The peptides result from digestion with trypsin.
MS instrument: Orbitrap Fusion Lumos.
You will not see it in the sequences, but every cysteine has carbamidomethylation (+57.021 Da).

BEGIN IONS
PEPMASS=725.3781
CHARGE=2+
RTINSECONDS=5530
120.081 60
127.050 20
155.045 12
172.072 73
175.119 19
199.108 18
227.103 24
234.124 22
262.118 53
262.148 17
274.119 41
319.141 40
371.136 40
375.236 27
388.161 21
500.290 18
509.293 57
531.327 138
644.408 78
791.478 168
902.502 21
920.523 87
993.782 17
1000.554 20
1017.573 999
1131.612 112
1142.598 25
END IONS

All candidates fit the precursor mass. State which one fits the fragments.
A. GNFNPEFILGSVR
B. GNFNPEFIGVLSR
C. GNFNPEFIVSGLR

B, which is GNFNPEFIGVLSR.

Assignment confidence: 99%
Fragment ions: 175.119 (y1); 262.148 (y2); 375.236 (y3); 531.327 (y5); 644.408 (y6); 791.478 (y7); 920.523 (y8); 1017.573 (y9); 509.293 (y9^2); 1131.612 (y10); 172.072 (b2); 319.141 (b3); 902.502 (y8-H2O); 1000.554 (y9-NH3); 500.290 (y9-H2O^2); 155.045 (b2-NH3); 199.108 (internal PE-CO); 227.103 (internal PE); 234.124 (internal NF-CO); 262.118 (internal NF); 120.081 (F immonium)